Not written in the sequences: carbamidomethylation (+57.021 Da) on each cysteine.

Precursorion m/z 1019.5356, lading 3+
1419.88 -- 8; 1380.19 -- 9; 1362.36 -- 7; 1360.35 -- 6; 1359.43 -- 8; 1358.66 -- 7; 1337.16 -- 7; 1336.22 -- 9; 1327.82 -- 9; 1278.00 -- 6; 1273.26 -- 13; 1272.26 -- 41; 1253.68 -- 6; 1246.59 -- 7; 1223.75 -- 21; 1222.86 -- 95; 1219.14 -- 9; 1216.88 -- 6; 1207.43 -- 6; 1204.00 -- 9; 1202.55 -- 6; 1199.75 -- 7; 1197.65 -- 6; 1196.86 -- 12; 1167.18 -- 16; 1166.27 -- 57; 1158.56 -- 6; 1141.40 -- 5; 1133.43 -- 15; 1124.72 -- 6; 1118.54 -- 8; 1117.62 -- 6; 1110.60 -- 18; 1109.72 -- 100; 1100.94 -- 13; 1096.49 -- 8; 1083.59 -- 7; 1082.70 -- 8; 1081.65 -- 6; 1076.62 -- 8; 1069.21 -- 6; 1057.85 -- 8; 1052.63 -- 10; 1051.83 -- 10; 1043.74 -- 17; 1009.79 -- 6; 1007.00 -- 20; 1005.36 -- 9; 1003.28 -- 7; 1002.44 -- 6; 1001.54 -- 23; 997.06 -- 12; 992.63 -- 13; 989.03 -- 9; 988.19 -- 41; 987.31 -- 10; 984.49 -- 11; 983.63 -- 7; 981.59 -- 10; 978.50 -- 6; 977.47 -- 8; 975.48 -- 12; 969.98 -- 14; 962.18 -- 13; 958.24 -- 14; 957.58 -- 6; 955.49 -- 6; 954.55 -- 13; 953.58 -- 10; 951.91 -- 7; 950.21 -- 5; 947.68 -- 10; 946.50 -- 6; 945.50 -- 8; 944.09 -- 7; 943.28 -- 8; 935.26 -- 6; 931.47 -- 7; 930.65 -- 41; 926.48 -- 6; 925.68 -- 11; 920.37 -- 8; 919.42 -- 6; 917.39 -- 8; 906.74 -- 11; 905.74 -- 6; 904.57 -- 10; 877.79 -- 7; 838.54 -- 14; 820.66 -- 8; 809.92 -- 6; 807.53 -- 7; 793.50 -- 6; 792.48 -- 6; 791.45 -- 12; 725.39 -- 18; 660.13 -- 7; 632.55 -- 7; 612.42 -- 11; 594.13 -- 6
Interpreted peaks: 1109.72 is y19²⁺; 1222.86 is y21²⁺; 1166.27 is y20²⁺; 930.65 is y16²⁺; 988.19 is y17²⁺; 1272.26 is y22²⁺; 725.39 is b7; 838.54 is b8; 612.42 is b6; 953.58 is b9; 1336.22 is y23²⁺; 1380.19 is y24²⁺; 920.37 is y24³⁺; 1358.66 is y11-H2O; 1081.65 is b10
Top candidate: AILSQVLLDQDPTDVALNQDEFNQLKK at M+1 - fairly confident
Calculated monoisotopic mass: 3054.5873 Da; Matched intensity: 38%; Backbone bonds with an ion: 9 of 26; Order not fixed by the main ion series: A1-L3, P12-K27

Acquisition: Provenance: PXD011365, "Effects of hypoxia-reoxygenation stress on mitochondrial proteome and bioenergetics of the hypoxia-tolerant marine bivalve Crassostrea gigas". The sample was obtained from Magallana gigas. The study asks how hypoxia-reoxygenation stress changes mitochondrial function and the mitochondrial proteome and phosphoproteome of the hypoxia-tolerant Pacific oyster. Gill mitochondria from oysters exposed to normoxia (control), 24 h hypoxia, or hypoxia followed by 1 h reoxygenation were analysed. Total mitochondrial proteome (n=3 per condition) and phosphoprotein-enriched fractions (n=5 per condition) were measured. Experimental condition: material: gill mitochondria; extract: phosphoprotein-enriched mitochondrial proteins. Digest: trypsin. Expect fragment mass errors of up to 0.5 m/z.